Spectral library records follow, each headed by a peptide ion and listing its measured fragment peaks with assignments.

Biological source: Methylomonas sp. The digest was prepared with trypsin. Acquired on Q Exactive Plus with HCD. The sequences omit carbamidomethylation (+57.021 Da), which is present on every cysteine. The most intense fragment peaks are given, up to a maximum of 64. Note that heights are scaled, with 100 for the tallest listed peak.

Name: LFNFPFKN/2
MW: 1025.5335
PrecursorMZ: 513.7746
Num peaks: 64
101.072 3
110.072 6
120.081 100 imm. F
129.103 81
130.087 3
133.061 9 y1+
136.076 4
143.118 4
147.113 7
148.076 5
155.082 2
158.093 2
169.097 2
169.134 2
175.119 10
183.149 2
193.098 14
200.140 2
201.124 3
207.114 3
217.099 5
217.134 23 int(FP-CO)
218.152 5
226.118 2
231.149 3
233.165 56 a2+
234.124 14 int(FN-CO)
244.130 6 y2-NH3+
244.166 3
245.093 3
245.129 28 int(FP)
258.146 3
261.157 45 b2+
262.119 16 int(FN)
276.171 21 int(FK)
288.202 3
297.182 5
313.703 3
320.718 2
342.146 4
359.171 7 int(NFP)
362.230 3
364.166 4
373.224 28 int(PFK)
375.202 8 b3+
384.163 4
392.201 3
408.224 6 y3+
458.309 4
461.221 3
488.251 8 y4-NH3+
489.205 3
505.278 36 y4+
520.296 4 int(FPFK)
529.346 8
626.399 6
640.373 2
652.347 9 y5+
657.404 2
706.426 2
723.452 16
749.360 3 b6-NH3+
766.391 5 b6+
913.459 3 y7+
Chance of being right: 99%